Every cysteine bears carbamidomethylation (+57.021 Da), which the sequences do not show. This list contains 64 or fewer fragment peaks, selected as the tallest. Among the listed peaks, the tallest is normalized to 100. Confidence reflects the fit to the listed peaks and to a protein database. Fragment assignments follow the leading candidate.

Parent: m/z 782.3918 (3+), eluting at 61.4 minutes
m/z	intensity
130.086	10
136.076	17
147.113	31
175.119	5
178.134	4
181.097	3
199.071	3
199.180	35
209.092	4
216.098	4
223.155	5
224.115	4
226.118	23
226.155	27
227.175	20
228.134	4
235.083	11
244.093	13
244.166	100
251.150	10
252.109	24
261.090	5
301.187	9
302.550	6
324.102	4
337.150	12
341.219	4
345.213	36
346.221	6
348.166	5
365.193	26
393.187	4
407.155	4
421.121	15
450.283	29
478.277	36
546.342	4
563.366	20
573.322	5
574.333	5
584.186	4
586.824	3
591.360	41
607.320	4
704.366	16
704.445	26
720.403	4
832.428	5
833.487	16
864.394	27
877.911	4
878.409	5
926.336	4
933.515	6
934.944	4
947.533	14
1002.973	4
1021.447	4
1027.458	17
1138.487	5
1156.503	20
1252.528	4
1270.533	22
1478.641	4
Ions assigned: 147.113 y1 | 244.166 y2 | 345.213 y3 | 573.322 y5 | 704.366 y6 | 864.394 y7 | 1027.458 y8 | 1156.503 y9 | 1270.533 y10 | 877.911 y14++ | 1002.973 y16++ | 227.175 b2 | 341.219 b3 | 478.277 b4 | 591.360 b5 | 704.445 b6 | 833.487 b7 | 947.533 b8 | 130.086 y1-NH3 | 226.155 y2-H2O | 1138.487 y9-H2O | 1252.528 y10-H2O | 574.333 b5-NH3 | 586.824 b10-NH3++ | 878.409 b14-NH3++ | 199.180 a2 | 450.283 a4 | 563.366 a5 | 216.098 int(EN-CO) | 223.155 int(HL-CO) | 224.115 int(NH-CO) | 228.134 int(LN) | 244.093 int(EN) | 251.150 int(HL) | 252.109 int(NH) | 261.090 int(ME) | 324.102 int(YC) | 365.193 int(LNH) | 407.155 int(NEY) | 421.121 int(CME) | 584.186 int(EYCM) | 136.076 imm(Y)
Sequence: ILNHLIENKNEYCMEVTPK
Confidence: confident, 99%
Other candidates: none found
Mods: only the fixed ones
Elemental formula: C102H165N27O32S2
Mass error: -0.8 ppm
Backbone bonds with an ion: 16 of 18
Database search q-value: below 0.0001
Observed mass: 2344.154 Da
Residues the ladder does not order: E15-V16

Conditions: Sample from Cajanus cajan. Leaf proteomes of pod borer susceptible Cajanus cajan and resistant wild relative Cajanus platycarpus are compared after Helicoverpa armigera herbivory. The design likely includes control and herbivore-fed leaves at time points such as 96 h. Sample details: material: leaf. Protease: trypsin. Acquisition instrument: Q Exactive HF.